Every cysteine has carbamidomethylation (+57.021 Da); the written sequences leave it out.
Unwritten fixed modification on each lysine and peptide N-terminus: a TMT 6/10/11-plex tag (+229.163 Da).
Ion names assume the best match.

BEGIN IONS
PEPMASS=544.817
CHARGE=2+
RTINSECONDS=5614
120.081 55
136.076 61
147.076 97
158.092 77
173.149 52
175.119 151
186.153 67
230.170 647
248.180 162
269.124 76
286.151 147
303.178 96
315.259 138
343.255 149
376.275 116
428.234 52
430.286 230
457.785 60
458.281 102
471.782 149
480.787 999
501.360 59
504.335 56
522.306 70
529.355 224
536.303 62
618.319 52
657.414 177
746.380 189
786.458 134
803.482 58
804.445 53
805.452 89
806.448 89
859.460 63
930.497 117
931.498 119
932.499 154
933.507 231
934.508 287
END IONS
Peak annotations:
147.076 y1 +Q
303.178 y2 +R
746.380 y6
343.255 b1 +I
430.286 b2 +S
529.355 b3 +V
657.414 b4 +Q
786.458 b5 +E
471.782 b6++ +R
286.151 y2-NH3
315.259 a1
501.360 a3
536.303 p-NH3++
230.170 whole tag
Proposed peptide: ISVQERQ
Posterior probability: 0.99
Mods: only the fixed ones
Matched intensity: 42%
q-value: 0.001
Protein's organism: Homo sapiens
Observed mass: 1087.619 Da

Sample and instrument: Species: Homo sapiens. Sample conditions: material: lung tissue; clinical group: never-smoker lung adenocarcinoma without EGFR or ALK alteration; extract: tryptic peptides, high-pH reversed-phase fraction, global proteome; fraction: 12. Proteolytic enzyme: trypsin. Spectra were acquired by HCD fragmentation; the instrument was Q Exactive.